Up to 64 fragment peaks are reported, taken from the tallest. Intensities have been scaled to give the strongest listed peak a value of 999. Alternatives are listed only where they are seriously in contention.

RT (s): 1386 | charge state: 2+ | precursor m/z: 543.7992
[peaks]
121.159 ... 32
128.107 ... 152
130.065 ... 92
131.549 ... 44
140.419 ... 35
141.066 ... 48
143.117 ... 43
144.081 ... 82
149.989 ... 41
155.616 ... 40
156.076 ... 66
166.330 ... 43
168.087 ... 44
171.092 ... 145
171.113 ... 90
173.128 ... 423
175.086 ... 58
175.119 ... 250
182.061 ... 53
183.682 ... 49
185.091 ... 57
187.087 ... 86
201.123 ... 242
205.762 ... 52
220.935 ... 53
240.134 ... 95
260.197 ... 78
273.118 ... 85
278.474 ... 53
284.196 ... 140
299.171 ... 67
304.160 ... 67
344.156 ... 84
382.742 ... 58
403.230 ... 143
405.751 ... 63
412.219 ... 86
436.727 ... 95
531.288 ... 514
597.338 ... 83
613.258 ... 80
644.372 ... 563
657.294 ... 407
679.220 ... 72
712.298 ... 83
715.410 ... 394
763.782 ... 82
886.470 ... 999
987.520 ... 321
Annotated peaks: y8 (886.47); y5 (644.37); y4 (531.29); a2 (173.13); y6 (715.41); y9 (987.52); y1 (175.12); b2 (201.12); y3 (403.23); b3-H2O (240.13); TGN internal (273.12); TGNA internal (344.16); y2 (304.16); NAI internal (299.17)
Sequences that fit:
1) VTGNAIQVER (confidence 99%)
PTMs: none | Calculated mass: 1085.5829 Da | Mass error: +0.9 ppm | Cleavages seen: 8 of 9 | Source protein: Anthranilate synthase component 1 (trpE, A0A2K8UCZ9) | Organism: Candidatus Thiodictyon | Precursor neutral mass: 1085.584 Da | Order taken from the database: G3-N4

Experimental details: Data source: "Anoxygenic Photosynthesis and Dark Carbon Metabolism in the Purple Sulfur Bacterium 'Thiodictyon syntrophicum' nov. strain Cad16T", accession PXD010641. Organism: Candidatus Thiodictyon syntrophicum str. Cad16. The sample: strain: Cad16T; genome: GCA_002813775.1; material: cells from in situ dialysis bag culture; medium: autotrophic Pfennig's medium II; setting: Lake Cadagno chemocline, in situ. The protease used was trypsin. Mass spectrometer Q Exactive, fragmentation HCD.